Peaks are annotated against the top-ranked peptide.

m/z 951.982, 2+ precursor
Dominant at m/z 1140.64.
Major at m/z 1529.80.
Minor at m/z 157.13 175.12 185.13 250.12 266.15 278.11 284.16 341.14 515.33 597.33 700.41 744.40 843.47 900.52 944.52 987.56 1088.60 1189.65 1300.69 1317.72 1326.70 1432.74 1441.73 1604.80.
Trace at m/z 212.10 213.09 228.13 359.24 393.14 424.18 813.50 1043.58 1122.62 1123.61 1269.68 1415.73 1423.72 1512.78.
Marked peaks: 175.12 -> y1; 515.33 -> y4; 744.40 -> y6; 843.47 -> y7; 944.52 -> y8; 1043.58 -> y9; 1140.64 -> y10; 1269.68 -> y11; 1326.70 -> y12; 1441.73 -> y13; 1604.80 -> y14; 185.13 -> b2; 1122.62 -> y10-18; 1123.61 -> y10-17; 1423.72 -> y13-18; 157.13 -> a2; 228.13 -> internal-IN; 250.12 -> internal-NY-28; 278.11 -> internal-NY; 393.14 -> internal-NYD
Top hit: AINYDGEPVTVNDQVIR
Conf.: 99%
Modifications: none | Formula: C82H131N23O29 | Calculated mass: 1901.9483 Da | Backbone bonds with an ion: 12 of 16
Further peaks fit a co-eluting peptide: ISTAPDQTTSSINNIIAR/2 at m/z 951.50, with 359.24 -> y3; 700.41 -> y6; 813.50 -> y7; 900.52 -> y8; 987.56 -> y9; 1088.60 -> y10; 1189.65 -> y11; 1317.72 -> y12; 1432.74 -> y13; 1529.80 -> y14

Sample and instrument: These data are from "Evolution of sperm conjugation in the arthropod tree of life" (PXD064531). The digest was prepared with trypsin. Spectra from Orbitrap Fusion Lumos.